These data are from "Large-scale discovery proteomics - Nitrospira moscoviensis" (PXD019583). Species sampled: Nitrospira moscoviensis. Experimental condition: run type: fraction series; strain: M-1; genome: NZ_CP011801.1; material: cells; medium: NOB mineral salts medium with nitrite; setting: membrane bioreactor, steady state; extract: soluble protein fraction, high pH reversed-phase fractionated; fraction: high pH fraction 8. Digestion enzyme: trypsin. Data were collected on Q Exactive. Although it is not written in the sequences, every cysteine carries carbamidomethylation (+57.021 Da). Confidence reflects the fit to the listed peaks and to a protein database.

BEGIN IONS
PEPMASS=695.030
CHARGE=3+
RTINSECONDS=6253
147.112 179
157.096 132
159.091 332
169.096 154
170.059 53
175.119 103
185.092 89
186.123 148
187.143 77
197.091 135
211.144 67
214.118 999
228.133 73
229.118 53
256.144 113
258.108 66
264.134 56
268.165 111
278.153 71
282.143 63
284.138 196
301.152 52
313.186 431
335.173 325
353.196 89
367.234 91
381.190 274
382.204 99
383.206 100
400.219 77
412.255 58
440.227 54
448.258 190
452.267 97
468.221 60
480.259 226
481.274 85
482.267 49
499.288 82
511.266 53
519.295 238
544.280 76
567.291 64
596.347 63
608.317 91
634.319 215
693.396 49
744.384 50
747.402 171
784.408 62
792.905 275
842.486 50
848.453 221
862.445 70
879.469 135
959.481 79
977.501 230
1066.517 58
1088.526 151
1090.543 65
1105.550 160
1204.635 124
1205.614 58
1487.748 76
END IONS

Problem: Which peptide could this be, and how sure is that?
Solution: VNVVSPPWVQETLDALGMK
Estimated confidence: secure
Runners-up: none close

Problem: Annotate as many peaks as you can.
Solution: 147.112 [y1] | 278.153 [y2] | 335.173 [y3] | 448.258 [y4] | 519.295 [y5] | 634.319 [y6] | 747.402 [y7] | 848.453 [y8] | 977.501 [y9] | 1105.550 [y10] | 1204.635 [y11] | 1487.748 [y13] | 744.384 [y13²⁺] | 792.905 [y14²⁺] | 214.118 [b2] | 313.186 [b3] | 412.255 [b4] | 499.288 [b5] | 596.347 [b6] | 693.396 [b7] | 879.469 [b8] | 959.481 [y9-H2O] | 1088.526 [y10-NH3] | 544.280 [y10-H2O²⁺] | 197.091 [b2-NH3] | 481.274 [b5-H2O] | 482.267 [b5-NH3] | 862.445 [b8-NH3] | 186.123 [a2] | 157.096 [internal SP-CO] | 185.092 [internal SP] | 228.133 [internal VQ] | 229.118 [internal LD] | 256.144 [internal PW-CO] | 258.108 [internal QE] | 264.134 [internal SPP-H2O] | 282.143 [internal SPP] | 284.138 [internal PW] | 381.190 [internal PPW] | 383.206 [internal PWV] | 400.219 [internal NVVS] | 468.221 [internal SPPW] | 480.259 [internal PPWV] | 511.266 [internal PWVQ] | 608.317 [internal PPWVQ] | 159.091 [imm. W]

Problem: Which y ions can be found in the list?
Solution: y1, y2, y3, y4, y5, y6, y7, y8, y9, y10, y11, y13 and y14.

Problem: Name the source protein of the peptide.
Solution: Aklaviketone reductase (NITMOv2_2254, A0A0K2GCI7), residues 149 to 167.

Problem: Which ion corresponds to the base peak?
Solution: Ion b2 is the peak at m/z 214.118: the first 2 residues (VN), charge 1+.

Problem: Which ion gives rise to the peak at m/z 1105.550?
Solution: Identity of m/z 1105.550: y10 - the last 10 residues (QETLDALGMK), charge 1+.